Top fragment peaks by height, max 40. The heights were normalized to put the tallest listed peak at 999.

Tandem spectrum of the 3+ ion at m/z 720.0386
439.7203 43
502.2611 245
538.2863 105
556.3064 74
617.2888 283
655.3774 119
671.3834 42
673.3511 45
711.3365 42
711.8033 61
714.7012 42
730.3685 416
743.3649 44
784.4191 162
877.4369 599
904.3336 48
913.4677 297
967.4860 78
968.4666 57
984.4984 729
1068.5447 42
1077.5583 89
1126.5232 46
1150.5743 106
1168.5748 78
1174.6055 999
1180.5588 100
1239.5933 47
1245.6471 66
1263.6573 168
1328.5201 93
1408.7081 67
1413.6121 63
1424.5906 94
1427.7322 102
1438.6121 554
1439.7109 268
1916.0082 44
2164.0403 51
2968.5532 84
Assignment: NQK[hydroxyisobutyryl]VVEEAPSIFLDPETR (55%) or none of these (45%)
Annotated peaks: 502.2611 (y_4); 556.3064 (b_4); 617.2888 (y_5); 655.3774 (b_5); 673.3511 (int(PSIFLD)); 730.3685 (y_6); 743.3649 (y_13-H2O^2); 784.4191 (b_6); 877.4369 (y_7); 913.4677 (b_7); 967.4860 (b_8-NH3); 984.4984 (b_8); 1077.5583 (y_9); 1150.5743 (b_10-H2O); 1168.5748 (b_10); 1174.6055 (y_10); 1245.6471 (y_11); 1263.6573 (b_11-H2O); 1916.0082 (y_16)

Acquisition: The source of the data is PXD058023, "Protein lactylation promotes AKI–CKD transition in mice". Sample source (organism): Mus musculus. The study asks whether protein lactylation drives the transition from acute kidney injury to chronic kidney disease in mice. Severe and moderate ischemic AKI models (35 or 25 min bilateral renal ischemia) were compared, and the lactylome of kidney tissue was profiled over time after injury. The sample: material: kidney. Proteolytic enzyme: trypsin. The mass spectrometer used for acquisition was timsTOF Pro. Fragments with a clear isotope pattern were recalculated as singly charged ions.